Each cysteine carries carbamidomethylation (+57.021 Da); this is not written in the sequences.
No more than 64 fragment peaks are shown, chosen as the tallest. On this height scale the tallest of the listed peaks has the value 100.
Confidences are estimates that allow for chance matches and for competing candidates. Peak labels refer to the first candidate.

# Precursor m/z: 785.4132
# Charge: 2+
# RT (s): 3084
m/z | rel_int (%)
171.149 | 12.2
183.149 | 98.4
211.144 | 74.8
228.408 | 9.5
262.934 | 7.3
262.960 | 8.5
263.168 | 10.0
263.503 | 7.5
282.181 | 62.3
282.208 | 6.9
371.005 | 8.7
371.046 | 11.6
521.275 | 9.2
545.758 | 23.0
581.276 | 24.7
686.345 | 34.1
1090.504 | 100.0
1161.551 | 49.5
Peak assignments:
- 521.28: y5
- 1090.50: y10
- 545.76: y10²⁺
- 1161.55: y11 +A
- 581.28: y11²⁺
- 686.35: y13²⁺ +PI
- 171.15: a2
- 183.15: int PI-CO
- 211.14: int PI
- 282.18: int PIA
Putative peptide: VVPIAPEDLDVMGSK - good, 90%
Modifications: none
Molecular formula: C69H116N16O23S
Monoisotopic mass: 1568.8120 Da
Precursor error: -0.1 ppm
Protein: DNA methyltransferase CcrM (ccrMIM, B8GZ33)
Precursor neutral mass: 1568.812 Da
Order not fixed by the main ion series: P3-I4, P6-D10, V11-K15

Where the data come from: In terms of species, the sample is from Caulobacter vibrioides. The sample: strain: NA1000 derivative; material: cells; extract: anti-FLAG co-immunoprecipitation after formaldehyde crosslinking. The proteins were cleaved with trypsin. Fragment spectra were generated by HCD and measured on Q Exactive Plus.